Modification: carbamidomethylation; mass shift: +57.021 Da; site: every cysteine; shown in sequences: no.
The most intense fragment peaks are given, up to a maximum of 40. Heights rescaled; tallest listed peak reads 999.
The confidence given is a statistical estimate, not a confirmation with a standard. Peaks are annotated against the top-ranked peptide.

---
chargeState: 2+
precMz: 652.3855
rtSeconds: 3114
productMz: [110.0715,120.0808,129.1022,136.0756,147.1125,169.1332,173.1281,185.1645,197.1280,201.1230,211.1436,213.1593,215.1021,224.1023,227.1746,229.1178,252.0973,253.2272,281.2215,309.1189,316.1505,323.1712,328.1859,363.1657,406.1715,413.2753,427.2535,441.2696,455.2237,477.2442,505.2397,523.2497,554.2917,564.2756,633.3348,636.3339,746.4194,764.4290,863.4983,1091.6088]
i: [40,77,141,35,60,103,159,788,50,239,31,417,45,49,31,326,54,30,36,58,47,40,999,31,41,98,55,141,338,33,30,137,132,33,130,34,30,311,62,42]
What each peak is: 147.11 -> y(1)+, 455.22 -> y(5)+, 554.29 -> y(6)+, 764.43 -> y(8)+, 863.50 -> y(9)+, 1091.61 -> y(11)+, 213.16 -> b(2)+, 328.19 -> b(3)+, 441.27 -> b(4)+, 129.10 -> y(1)-H2O+, 185.16 -> a(2)+, 413.28 -> a(4)+, 169.13 -> internal-PV-CO, 197.13 -> internal-PV, 201.12 -> internal-DL-CO, 211.14 -> internal-IP, 215.10 -> internal-VD, 229.12 -> internal-DL, 252.10 -> internal-N(-nh3)GP, 309.12 -> internal-N(-nh3)GPG, 427.25 -> internal-VDLV, 505.24 -> internal-PVN(-nh3)GPG
Rank 1: LVDLVIPVN(-nh3)GPGK
Confidence: weak
Neutral mass: 1302.756 Da

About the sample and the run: The peptides result from digestion with trypsin. Precursors were fragmented using HCD.